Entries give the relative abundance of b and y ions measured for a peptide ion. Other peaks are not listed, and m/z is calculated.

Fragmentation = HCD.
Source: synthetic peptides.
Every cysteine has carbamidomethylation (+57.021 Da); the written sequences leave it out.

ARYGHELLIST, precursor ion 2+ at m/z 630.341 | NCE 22
```
120.066   4 = y1
207.098   11 = y2
320.182   7 = y3
357.670   2 = b6^2+
414.212   26 = b7^2+
433.266   2 = y4
470.754   100 = b8^2+
527.296   93 = b9^2+
546.350   3 = y5
570.812   59 = b10^2+
585.289   3 = b5
714.332   5 = b6
827.416   11 = b7
940.500   29 = b8
1053.584   18 = b9
```

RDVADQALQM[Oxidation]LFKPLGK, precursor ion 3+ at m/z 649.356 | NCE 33
```
147.113   7 = y1
204.134   26 = y2
221.624   1 = b4^2+
272.135   3 = b2
279.138   5 = b5^2+
317.218   7 = y3
343.167   17 = b6^2+
345.221   1 = y6^2+
371.204   7 = b3
378.685   25 = b7^2+
401.763   3 = y7^2+
414.271   69 = y4
435.227   10 = b8^2+
442.241   13 = b4
475.281   4 = y8^2+
499.257   4 = b9^2+
539.310   2 = y9^2+
542.366   21 = y5
557.268   43 = b5
572.774   16 = b10^2+
595.852   3 = y10^2+
629.316   1 = b11^2+
685.326   51 = b6
689.434   24 = y6
695.400   1 = y12^2+
756.363   100 = b7
802.519   18 = y7
815.424   1 = b14^2+
869.448   38 = b8
871.967   1 = b15^2+
949.554   15 = y8
997.506   14 = b9
1077.613   7 = y9
1144.542   5 = b10
1190.697   2 = y10
1257.626   3 = b11
1261.734   1 = y11
1404.694   3 = b12
```

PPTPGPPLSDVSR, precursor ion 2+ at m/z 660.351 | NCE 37
```
175.119   11 = y1
195.113   20 = b2
262.151   3 = y2
296.160   29 = b3
361.219   32 = y3
387.211   7 = y7^2+
393.213   1 = b4
435.738   77 = y8^2+
450.235   4 = b5
464.248   3 = y9^2+
476.246   3 = y4
512.775   52 = y10^2+
563.299   16 = y11^2+
611.825   3 = y12^2+
676.362   5 = y6
757.424   1 = b8
773.415   36 = y7
870.468   26 = y8
927.489   35 = y9
959.483   12 = b10
1024.542   100 = y10
1125.590   16 = y11
1145.584   1 = b12
1222.643   18 = y12
```

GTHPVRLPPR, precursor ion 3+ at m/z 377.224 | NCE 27
```
159.076   2 = b2
175.119   4 = y1
185.116   1 = y3^2+
272.172   1 = y2
296.135   4 = b3
319.708   1 = y5^2+
324.682   1 = b6^2+
369.224   5 = y3
381.224   1 = b7^2+
417.769   100 = y7^2+
478.277   1 = b9^2+
482.309   2 = y4
486.299   27 = y8^2+
536.822   1 = y9^2+
834.531   1 = y7
```

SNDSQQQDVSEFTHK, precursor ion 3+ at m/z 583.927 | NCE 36
```
147.113   14 = y1
202.082   61 = b2
266.648   1 = y4^2+
284.172   61 = y2
317.109   31 = b3
331.169   1 = y5^2+
374.685   10 = y6^2+
385.219   38 = y3
404.141   12 = b4
424.219   3 = y7^2+
481.733   2 = y8^2+
532.200   10 = b5
532.288   41 = y4
545.762   2 = y9^2+
609.791   1 = y10^2+
660.258   6 = b6
661.330   21 = y5
717.336   2 = y12^2+
748.362   100 = y6
847.431   28 = y7
903.344   4 = b8
962.458   33 = y8
1090.516   10 = y9
1218.575   5 = y10
```

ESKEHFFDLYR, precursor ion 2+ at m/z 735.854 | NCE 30
```
175.119   29 = y1
338.182   5 = y2
345.177   11 = b3
451.266   58 = y3
474.219   23 = b4
499.248   28 = y7^2+
563.769   11 = y8^2+
566.293   17 = y4
611.278   15 = b5
627.817   39 = y9^2+
671.333   45 = y10^2+
713.362   62 = y5
758.347   11 = b6
860.430   97 = y6
997.489   100 = y7
1020.442   17 = b8
1126.532   50 = y8
```

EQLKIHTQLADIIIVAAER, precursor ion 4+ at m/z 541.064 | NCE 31
```
175.119   18 = y1
258.108   10 = b2
273.156   2 = y5^2+
304.162   3 = y2
329.698   2 = y6^2+
371.193   4 = b3
375.199   26 = y3
446.236   83 = y4
464.261   2 = b12^3+
489.772   6 = b8^2+
545.304   83 = y5
546.314   35 = b9^2+
581.833   7 = b10^2+
639.346   100 = b11^2+
658.388   51 = y6
695.888   36 = b12^2+
752.430   12 = b13^2+
771.472   2 = y7
```